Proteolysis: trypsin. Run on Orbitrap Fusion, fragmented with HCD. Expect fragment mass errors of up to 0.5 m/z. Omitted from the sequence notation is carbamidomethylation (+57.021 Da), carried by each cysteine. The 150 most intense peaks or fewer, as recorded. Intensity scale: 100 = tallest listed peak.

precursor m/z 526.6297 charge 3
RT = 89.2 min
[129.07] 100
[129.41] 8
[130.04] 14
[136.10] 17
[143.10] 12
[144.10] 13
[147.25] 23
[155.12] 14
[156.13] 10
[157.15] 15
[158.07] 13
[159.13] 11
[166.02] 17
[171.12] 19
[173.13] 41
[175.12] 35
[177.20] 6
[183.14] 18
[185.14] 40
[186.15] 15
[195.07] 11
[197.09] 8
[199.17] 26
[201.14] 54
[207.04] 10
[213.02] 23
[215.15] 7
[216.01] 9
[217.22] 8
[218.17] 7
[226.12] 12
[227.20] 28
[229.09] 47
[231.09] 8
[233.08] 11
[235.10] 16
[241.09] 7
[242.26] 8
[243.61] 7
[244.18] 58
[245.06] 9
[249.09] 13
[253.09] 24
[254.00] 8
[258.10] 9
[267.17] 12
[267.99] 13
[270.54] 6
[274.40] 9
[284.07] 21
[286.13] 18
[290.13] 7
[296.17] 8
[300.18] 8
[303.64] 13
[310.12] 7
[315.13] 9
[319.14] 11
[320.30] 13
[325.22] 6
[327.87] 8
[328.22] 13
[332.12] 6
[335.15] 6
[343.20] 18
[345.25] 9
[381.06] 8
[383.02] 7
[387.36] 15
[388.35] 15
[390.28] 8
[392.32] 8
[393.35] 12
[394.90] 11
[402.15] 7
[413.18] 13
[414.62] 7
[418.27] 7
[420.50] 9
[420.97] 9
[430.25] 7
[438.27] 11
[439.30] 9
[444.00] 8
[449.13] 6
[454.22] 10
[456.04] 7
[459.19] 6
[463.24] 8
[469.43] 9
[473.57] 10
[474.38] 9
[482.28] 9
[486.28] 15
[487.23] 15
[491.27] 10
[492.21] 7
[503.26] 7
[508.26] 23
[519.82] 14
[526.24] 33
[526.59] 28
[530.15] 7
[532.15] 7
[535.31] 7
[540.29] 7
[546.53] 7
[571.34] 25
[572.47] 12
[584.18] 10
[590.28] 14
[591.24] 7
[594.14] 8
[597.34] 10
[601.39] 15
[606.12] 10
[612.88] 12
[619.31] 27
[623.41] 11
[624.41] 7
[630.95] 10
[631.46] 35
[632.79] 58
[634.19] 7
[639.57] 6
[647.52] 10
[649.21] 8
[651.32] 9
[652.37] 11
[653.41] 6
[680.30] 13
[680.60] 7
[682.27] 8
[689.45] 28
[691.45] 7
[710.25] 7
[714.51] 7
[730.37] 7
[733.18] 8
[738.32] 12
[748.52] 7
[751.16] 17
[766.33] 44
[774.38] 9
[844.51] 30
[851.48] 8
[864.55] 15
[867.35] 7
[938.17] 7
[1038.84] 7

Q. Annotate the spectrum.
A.
ion	m/z
y1+ +R	175.12
y3+ +LV	387.36
y5+ +ML	631.46
y6+ +V	730.37
y7+ +N	844.51
y8++ +H	491.27
y9++ +G	519.82
y11++ +PE	632.79
y12++ +L	689.45
y13++ +S	733.18
b2+ +LS	201.14
b5+ +LPE	540.29
b6+ +G	597.34
b2-H2O+	183.14
b3-H2O+	296.17
a2+	173.13

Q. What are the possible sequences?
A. LSLPEGHNVMLLVR - 99%